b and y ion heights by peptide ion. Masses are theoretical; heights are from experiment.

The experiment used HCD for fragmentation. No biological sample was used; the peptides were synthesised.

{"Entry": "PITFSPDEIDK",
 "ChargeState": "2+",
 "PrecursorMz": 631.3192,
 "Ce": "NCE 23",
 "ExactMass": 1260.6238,
 "peak_mz": [147.113,211.144,262.140,312.192,375.224,459.260,504.266,526.251,546.292,582.793,716.346,758.372,803.378,950.447,1000.499,1051.494,1115.526,1164.578],
 "height": [14,78,4,26,3,8,6,3,14,5,29,5,35,27,4,100,4,9],
 "label": ["y1","b2","y2","b3","y3","b4","y4","y9++","b5","y10++","y6","b7","y7","y8","b9","y9","b10","y10"]}

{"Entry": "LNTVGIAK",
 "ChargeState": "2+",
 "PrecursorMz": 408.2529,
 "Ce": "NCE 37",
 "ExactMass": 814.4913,
 "peak_mz": [147.113,218.150,228.134,244.166,329.182,331.234,388.255,485.272,487.324,588.372,598.356,702.414],
 "height": [45,100,29,1,8,15,84,3,24,23,4,16],
 "label": ["y1","y2","b2","y5++","b3","y3","y4","b5","y5","y6","b6","y7"]}

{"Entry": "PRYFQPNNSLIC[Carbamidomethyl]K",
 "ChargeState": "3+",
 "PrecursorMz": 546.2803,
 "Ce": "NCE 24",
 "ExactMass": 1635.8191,
 "peak_mz": [147.113,254.161,282.650,307.143,346.679,367.697,395.206,417.224,420.228,452.227,473.245,509.249,533.312,537.274,552.765,564.293,609.307,620.344,665.849,692.340,692.352,734.387,848.429,903.447,945.482,1217.606],
 "height": [9,2,2,19,68,3,8,3,19,17,83,14,21,3,12,22,5,28,1,100,100,36,14,5,46,1],
 "label": ["y1","b2","b4++","y2","b5++","y6++","b6++","b3","y3","b7++","y8++","b8++","y4","y9++","b9++","b4","b10++","y5","b11++","y11++","b5","y6","y7","b7","y8","b10"]}

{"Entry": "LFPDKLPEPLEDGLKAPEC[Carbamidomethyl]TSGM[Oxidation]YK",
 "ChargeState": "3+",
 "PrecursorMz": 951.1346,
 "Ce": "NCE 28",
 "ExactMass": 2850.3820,
 "peak_mz": [147.113,261.160,310.176,358.213,457.212,473.239,514.233,544.723,580.242,644.289,700.831,702.313,714.419,726.374,729.342,786.855,846.964,862.343,882.483,940.514,956.445,991.386,1020.966,1069.493,1088.439,1126.035,1159.476,1190.082,1247.596,1279.693,1296.122,1394.720,1457.676,1564.826],
 "height": [2,19,4,1,1,1,3,5,4,7,1,2,30,2,11,3,1,3,9,4,23,1,3,100,32,20,17,5,4,1,21,3,4,3],
 "label": ["y1","b2","y2","b3","y3","b4","y4","y9++","y10++","y11++","y12++","y6","b6","b13++","y13++","y14++","b15++","y7","b16++","b8","y17++","y8","y18++","y19++","y9","y20++","y10","y21++","y22++","b11","y23++","b12","y13","b14"]}

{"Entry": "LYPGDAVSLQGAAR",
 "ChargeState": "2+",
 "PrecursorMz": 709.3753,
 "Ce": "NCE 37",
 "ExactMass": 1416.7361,
 "peak_mz": [175.119,246.156,277.155,317.193,374.207,374.215,502.273,571.302,615.357,652.833,702.389,801.458,872.495,916.477,987.522,1044.536,1044.543,1141.596],
 "height": [17,3,4,2,17,17,18,12,20,1,100,37,35,1,19,41,41,40],
 "label": ["y1","y2","b2","y3","b3","y4","y5","y12++","y6","y13++","y7","y8","y9","b9","y10","b10","y11","y12"]}

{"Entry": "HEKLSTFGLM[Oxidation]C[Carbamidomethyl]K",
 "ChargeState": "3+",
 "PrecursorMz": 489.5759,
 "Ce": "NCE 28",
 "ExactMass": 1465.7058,
 "peak_mz": [147.113,254.648,267.109,284.135,298.164,307.143,312.646,348.687,386.180,395.204,422.222,450.732,454.179,480.220,507.274,508.288,567.263,580.792,595.320,600.809,624.284,660.807,665.331,696.367,771.353,843.436,872.400,900.457,959.432,1072.517],
 "height": [7,3,12,3,7,15,5,12,20,8,8,2,22,1,5,9,15,3,7,4,100,2,8,6,38,2,7,2,3,2],
 "label": ["y1","b4++","b2","y4++","b5++","y2","y5++","b6++","y6++","b3","b7++","b8++","y3","y8++","b9++","b4","y4","b10++","b5","y10++","y5","b11++","y11++","b6","y6","b7","y7","b8","y8","y9"]}